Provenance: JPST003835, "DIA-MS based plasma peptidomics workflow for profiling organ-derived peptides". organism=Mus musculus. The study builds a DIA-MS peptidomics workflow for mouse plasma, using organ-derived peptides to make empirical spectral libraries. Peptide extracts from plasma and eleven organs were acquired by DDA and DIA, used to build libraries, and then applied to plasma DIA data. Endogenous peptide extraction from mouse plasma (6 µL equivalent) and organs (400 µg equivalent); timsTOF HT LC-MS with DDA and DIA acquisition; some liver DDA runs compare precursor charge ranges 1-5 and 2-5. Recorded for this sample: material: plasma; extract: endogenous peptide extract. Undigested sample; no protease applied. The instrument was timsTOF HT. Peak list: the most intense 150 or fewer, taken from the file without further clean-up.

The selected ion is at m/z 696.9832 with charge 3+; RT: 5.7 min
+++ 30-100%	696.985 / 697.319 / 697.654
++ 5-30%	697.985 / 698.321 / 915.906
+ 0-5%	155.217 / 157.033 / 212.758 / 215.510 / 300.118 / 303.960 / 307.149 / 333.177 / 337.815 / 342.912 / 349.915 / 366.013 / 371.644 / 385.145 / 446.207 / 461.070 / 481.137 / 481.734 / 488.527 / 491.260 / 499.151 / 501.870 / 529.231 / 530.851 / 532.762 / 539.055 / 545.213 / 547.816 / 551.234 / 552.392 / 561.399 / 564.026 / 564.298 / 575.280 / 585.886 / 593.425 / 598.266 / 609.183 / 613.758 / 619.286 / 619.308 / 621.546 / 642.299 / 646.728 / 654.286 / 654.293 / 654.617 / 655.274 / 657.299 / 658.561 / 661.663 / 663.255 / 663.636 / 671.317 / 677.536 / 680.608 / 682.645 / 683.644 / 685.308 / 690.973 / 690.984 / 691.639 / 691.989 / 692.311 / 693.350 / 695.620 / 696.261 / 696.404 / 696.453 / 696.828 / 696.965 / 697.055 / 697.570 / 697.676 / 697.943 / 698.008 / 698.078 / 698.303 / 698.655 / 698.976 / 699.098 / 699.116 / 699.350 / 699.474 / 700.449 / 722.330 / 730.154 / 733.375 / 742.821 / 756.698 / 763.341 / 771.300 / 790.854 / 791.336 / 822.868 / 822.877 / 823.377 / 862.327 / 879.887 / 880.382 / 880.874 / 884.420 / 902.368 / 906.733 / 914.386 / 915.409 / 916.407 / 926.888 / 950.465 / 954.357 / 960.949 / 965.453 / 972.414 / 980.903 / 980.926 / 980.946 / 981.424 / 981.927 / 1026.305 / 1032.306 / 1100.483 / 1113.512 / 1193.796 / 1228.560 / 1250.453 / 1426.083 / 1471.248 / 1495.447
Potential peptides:
  KMADEAGSEAHREGETRNT	0.90
Chemical formula: C81H133N29O34S; Share of listed intensity explained: 74%; Bonds covered: 8 of 18
What each peak is: b4 (446.207), y8^2+ (481.734), y4 (491.260), b12^2+ (642.299), y18^3+ (654.286), y18^3+ iso1 (654.617), b7-H2O (685.308), parent-H2O^3+ (690.984), parent^3+ (696.985), parent^3+ iso1 (697.319), parent^3+ iso2 (697.654), parent^3+ iso3 (697.985), y13^2+ (722.330), b15-H2O^2+ (790.854), b15-NH3^2+ (791.336), y16^2+ (879.887), y16^2+ iso1 (880.382), b9-NH3 (902.368), y17^2+ (915.409), y17^2+ iso1 (915.906), y17^2+ iso2 (916.407), b10-H2O (972.414), y18^2+ (980.926), y18^2+ iso1 (981.424), y18^2+ iso2 (981.927)